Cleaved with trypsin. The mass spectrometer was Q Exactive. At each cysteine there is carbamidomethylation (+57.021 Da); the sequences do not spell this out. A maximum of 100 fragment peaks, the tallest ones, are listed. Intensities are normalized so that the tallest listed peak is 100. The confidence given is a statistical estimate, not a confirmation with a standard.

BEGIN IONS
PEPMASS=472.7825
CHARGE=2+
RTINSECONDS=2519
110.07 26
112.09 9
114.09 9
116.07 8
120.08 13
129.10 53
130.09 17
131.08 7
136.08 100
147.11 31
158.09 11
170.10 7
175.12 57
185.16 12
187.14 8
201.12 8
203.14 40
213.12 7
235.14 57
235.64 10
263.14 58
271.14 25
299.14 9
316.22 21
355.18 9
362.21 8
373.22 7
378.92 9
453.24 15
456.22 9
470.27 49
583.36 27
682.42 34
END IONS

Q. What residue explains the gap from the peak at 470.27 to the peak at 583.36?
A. The match is leucine or isoleucine (L/I): gap 113.09, residue mass 113.08.

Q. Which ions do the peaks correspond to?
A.
ion	m/z
y1	175.12
y3	373.22
y4	470.27
y4^2+	235.64
y5	583.36
y6	682.42
b2	263.14
b3	362.21
y1-17	158.09
y4-17	453.24
a2	235.14
imm(R-17)	112.09
imm(Y)	136.08

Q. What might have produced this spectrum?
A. VYVLPPTR (99%)

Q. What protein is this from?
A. Ig mu chain C region (IGHM, A0A3Q2H908), residues 458 to 465.

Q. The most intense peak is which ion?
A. m/z 136.08 corresponds to imm(Y), i.e. the immonium ion of tyrosine.